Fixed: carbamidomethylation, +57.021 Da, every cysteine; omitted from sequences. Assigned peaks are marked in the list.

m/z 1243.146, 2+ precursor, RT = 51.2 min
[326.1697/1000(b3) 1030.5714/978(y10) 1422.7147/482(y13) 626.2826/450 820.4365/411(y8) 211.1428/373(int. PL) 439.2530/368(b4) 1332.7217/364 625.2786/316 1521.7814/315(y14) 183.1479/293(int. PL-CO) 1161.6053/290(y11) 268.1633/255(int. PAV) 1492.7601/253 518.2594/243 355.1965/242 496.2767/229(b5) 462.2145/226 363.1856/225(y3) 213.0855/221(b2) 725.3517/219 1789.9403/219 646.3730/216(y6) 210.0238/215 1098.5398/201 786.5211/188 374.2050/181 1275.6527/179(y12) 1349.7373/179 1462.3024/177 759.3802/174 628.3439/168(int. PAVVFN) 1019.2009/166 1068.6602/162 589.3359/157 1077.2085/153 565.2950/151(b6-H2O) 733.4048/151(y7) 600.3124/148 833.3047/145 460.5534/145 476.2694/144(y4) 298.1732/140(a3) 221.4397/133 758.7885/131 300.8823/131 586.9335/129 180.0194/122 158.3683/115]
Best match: DPLLGSNPAVVFNMPLSSGLLTDK
Reliability: firm, 99%
Elemental formula: C111H181N27O35S
Calculated monoisotopic mass: 2484.2934 Da
Backbone bonds with an ion: 14 of 23
From protein: LVIVD repeat protein (Fjoh_2960, A5FFN4)
Residues: 165-188
Organism: Flavobacterium johnsoniae
Observed mass: 2484.277 Da

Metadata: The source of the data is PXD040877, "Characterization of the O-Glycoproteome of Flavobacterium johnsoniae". The material is from Flavobacterium johnsoniae UW101. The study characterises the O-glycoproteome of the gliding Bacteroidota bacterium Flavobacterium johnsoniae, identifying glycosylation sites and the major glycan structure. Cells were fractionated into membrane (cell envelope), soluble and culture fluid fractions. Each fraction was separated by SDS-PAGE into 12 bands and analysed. Recorded for this sample: strain: UW101; material: soluble fraction; extract: SDS-PAGE gel bands, trypsin digest. The digestion used trypsin. MS used: Orbitrap Fusion Lumos.